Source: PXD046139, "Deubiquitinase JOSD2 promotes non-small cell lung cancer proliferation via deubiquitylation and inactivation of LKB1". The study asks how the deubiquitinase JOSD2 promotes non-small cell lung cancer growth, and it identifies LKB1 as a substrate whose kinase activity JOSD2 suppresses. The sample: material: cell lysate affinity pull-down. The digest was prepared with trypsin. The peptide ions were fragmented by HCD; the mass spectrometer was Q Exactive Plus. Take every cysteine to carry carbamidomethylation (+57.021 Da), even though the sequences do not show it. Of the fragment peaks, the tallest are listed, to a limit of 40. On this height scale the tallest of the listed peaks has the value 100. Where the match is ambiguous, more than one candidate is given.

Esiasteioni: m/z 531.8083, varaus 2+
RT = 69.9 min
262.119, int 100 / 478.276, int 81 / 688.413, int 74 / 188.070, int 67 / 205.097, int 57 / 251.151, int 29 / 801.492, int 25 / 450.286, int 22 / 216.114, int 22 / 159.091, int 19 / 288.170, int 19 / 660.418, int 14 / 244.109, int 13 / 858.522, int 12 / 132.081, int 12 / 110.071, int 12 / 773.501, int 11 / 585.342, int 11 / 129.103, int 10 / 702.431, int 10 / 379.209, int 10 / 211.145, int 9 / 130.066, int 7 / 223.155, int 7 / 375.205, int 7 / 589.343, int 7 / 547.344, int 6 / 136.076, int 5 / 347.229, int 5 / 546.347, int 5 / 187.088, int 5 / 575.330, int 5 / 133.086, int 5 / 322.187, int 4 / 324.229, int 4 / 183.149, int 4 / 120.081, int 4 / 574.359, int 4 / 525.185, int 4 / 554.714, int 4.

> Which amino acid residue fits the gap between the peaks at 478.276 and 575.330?
A residue mass of 97.053, that of proline (P), matches the observed gap of 97.054.

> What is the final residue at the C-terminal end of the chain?
Tryptophan, i.e. W.

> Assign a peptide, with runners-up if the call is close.
HLAGVPLIGW, 0.99

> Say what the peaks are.
110.071 → immonium H
159.091 → immonium W
183.149 → int(PL-CO)
187.088 → y1-H2O
205.097 → y1
211.145 → int(PL)
223.155 → a2
244.109 → y2-H2O
251.151 → b2
262.119 → y2
288.170 → b6++
322.187 → b3
324.229 → int(PLI)
375.205 → y3
379.209 → b4
478.276 → b5
575.330 → b6
585.342 → y5
660.418 → a7
688.413 → b7
773.501 → a8
801.492 → b8
858.522 → b9